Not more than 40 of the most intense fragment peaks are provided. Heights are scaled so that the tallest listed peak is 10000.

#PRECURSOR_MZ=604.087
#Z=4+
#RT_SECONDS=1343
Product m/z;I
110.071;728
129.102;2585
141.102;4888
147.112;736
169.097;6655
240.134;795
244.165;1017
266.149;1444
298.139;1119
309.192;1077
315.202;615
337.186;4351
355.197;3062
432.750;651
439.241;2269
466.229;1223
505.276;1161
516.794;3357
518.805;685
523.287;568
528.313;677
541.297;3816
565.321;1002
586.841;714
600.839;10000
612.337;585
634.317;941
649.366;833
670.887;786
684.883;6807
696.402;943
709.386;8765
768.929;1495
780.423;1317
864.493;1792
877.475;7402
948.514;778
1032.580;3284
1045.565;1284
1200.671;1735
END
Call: KEAAKPAPAPAPAPAPAPAPAPEAPK
Conf.: very high, 99%
Modifications: none
Molecular formula: C111H177N29O31
Calculated mass: 2412.3165 Da
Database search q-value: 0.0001
Neutral mass: 2412.319 Da
Order not fixed by the main ion series: K1-K5, P6-A7, P8-A9, P10-A11, P22-E23
Fragment annotation: y1-H2O at 129.102, PA-CO internal at 141.102, y1 at 147.112, PA internal at 169.097, b2-H2O at 240.134, y2 at 244.165, PAP internal at 266.149, APE internal at 298.139, y3 at 315.202, PAPA internal at 337.186, y7 2+ at 355.197, b9 2+ at 432.750, y9 2+ at 439.241, PAPEA internal at 466.229, PAPAPA internal at 505.276, b11 2+ at 516.794, y11 2+ at 523.287, b5 at 528.313, y5 at 541.297, b12 2+ at 565.321, b13 2+ at 600.839, y6 at 612.337, b14 2+ at 649.366, b15 2+ at 684.883, b7 at 696.402, y7 at 709.386, b17 2+ at 768.929, y8 at 780.423, b9 at 864.493, y9 at 877.475, y10 at 948.514, b11 at 1032.580, y11 at 1045.565, b13 at 1200.671

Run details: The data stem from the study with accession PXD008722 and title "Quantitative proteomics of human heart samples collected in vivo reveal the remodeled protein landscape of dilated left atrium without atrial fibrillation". The sample comes from Homo sapiens. Conditions of this sample: material: right atrium biopsy; clinical group: mitral valve regurgitation; fraction: 3. Digestion was done with trypsin. The instrument was Q Exactive, and the fragmentation method was HCD.